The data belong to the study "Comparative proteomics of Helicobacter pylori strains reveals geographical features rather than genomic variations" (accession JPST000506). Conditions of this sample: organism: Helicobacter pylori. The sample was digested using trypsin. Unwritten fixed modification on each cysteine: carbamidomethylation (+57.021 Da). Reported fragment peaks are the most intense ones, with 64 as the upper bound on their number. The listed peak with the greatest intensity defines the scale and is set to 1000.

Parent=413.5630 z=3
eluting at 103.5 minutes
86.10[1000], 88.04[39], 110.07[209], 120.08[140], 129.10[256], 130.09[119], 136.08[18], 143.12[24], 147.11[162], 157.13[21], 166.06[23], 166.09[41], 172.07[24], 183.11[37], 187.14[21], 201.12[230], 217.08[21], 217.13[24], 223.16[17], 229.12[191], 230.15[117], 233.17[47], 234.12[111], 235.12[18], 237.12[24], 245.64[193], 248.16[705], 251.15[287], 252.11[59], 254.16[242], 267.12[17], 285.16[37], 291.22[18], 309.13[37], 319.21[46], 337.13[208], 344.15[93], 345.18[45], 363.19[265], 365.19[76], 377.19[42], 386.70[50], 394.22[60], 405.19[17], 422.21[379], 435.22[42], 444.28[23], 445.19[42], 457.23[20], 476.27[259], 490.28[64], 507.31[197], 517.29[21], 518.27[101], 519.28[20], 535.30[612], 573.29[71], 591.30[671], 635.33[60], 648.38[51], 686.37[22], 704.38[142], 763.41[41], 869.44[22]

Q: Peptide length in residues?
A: It contains 11 residues.

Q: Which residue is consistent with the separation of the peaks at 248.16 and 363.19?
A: The observed gap, 115.03, agrees with the residue mass of asparagine (N) with deamidation, 115.03.

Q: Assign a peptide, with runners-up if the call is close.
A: IHNGLLDLN[Deamidated]TK
Match probability: 99%
Other candidates: none close

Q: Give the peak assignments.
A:
| m/z | ion |
|---|---|
| 86.10 | immonium L/I |
| 88.04 | immonium D |
| 110.07 | immonium H |
| 129.10 | y1-18 |
| 130.09 | y1-17 |
| 147.11 | y1 |
| 172.07 | int NG |
| 201.12 | int LD-28 |
| 217.08 | int N[Deamidated]T |
| 223.16 | a2 |
| 229.12 | int LD |
| 230.15 | y2-18 |
| 248.16 | y2 |
| 251.15 | b2 |
| 252.11 | int HN |
| 285.16 | int NGL |
| 309.13 | int HNG |
| 344.15 | int DLN[Deamidated] |
| 345.18 | y3-18 |
| 363.19 | y3 |
| 365.19 | b3 |
| 394.22 | a4 |
| 405.19 | b4-17 |
| 422.21 | b4 |
| 445.19 | int DLN[Deamidated]T |
| 457.23 | int LDLN[Deamidated] |
| 476.27 | y4 |
| 507.31 | a5 |
| 517.29 | b5-18 |
| 518.27 | b5-17 |
| 535.30 | b5 |
| 573.29 | y5-18 |
| 591.30 | y5 |
| 648.38 | b6 |
| 686.37 | y6-18 |
| 704.38 | y6 |
| 763.41 | b7 |